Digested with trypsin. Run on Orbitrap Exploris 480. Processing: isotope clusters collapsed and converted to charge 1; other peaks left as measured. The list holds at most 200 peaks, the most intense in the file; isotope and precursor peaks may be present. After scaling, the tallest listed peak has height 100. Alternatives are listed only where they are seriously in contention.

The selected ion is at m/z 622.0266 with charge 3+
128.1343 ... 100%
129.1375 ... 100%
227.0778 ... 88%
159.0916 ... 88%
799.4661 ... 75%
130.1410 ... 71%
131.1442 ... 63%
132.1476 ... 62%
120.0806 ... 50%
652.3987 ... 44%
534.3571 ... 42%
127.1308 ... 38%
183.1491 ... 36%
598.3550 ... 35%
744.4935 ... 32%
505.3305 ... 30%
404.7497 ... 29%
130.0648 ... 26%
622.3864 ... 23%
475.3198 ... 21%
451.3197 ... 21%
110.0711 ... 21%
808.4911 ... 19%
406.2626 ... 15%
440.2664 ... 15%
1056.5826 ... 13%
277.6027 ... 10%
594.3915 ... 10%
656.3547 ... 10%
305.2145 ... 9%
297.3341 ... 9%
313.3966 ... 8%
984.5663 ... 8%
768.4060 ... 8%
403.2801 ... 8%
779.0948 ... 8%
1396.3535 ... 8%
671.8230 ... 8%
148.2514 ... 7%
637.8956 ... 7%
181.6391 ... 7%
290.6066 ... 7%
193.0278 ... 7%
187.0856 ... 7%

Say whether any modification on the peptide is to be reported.
Reportable modification: yes; a TMTpro tag on the N-terminus, oxidation on M9 and a TMTpro tag on K10.

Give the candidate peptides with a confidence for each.
[+304.2071]-TVFFWAPIM[+15.9949]K[+304.2071] (secure)

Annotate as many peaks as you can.
451.32,y1+
598.36,y2+
808.49,y4+
404.75,y4++
440.27,y5++
406.26,b1+
505.33,b2+
652.40,b3+
799.47,b4+
1056.58,b6+
534.36,y2-CH4SO+
744.49,y4-CH4SO+
120.08,imm F
159.09,imm W
305.21,whole tag
127.13,reporter ion
128.13,reporter ion
129.14,reporter ion
130.14,reporter ion
131.14,reporter ion
132.15,reporter ion

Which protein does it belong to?
Mitochondrial pyruvate carrier 2 (Mpc2, P38718), residues 40 to 49; the same sequence is also encoded elsewhere (other genes: 1).

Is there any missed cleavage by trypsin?
There are none.